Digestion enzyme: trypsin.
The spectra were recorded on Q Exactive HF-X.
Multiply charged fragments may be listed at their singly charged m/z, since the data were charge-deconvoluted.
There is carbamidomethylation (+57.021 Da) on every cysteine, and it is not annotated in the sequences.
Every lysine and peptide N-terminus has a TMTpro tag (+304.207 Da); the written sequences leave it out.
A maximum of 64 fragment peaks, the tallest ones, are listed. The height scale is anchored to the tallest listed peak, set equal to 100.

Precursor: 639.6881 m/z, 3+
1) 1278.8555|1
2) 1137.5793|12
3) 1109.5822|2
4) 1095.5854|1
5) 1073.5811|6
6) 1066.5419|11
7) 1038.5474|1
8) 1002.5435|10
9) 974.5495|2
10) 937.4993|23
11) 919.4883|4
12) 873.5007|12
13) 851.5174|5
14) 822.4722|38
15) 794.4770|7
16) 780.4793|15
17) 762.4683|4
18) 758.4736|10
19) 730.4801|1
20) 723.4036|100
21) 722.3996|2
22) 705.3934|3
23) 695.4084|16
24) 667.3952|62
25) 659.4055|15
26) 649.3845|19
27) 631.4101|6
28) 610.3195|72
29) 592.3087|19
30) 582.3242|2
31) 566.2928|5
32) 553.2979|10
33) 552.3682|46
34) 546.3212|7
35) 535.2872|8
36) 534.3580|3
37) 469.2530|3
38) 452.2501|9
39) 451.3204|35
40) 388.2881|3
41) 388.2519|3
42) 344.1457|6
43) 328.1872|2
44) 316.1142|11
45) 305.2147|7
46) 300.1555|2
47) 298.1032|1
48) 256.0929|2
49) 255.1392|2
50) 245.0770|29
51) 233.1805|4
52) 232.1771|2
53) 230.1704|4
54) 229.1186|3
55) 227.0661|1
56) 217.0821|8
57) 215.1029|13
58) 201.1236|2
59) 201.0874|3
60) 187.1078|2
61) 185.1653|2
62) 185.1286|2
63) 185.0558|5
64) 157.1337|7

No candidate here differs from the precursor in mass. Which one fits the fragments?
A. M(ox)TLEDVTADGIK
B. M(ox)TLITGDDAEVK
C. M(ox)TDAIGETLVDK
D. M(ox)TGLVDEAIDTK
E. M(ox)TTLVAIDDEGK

D

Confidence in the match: firm
Peak assignments: 157.1337: int AI-CO; 185.1286: int AI; 187.1078: int VD-CO; 201.0874: int EA; 201.1236: int ID-CO; 215.1029: int VD; 217.0821: int DT; 227.0661: int DE-H2O; 229.1186: int ID; 245.0770: int DE; 298.1032: int DEA-H2O; 300.1555: int AID; 305.2147: cleaved tag; 316.1142: int DEA; 328.1872: int LVD; 344.1457: int VDE; 451.3204: y1; 452.2501: b1; 534.3580: y2-H2O; 535.2872: b2-H2O; 546.3212: b3-CH4SO; 552.3682: y2; 553.2979: b2; 582.3242: a3; 592.3087: b3-H2O; 610.3195: b3; 649.3845: y3-H2O; 659.4055: b4-CH4SO; 667.3952: y3; 695.4084: a4; 705.3934: b4-H2O; 723.4036: b4; 758.4736: b5-CH4SO; 762.4683: y4-H2O; 780.4793: y4; 794.4770: a5; 822.4722: b5; 851.5174: y5; 873.5007: b6-CH4SO; 919.4883: b6-H2O; 937.4993: b6; 1002.5435: b7-CH4SO; 1038.5474: a7; 1066.5419: b7; 1073.5811: b8-CH4SO; 1095.5854: y7; 1109.5822: a8; 1137.5793: b8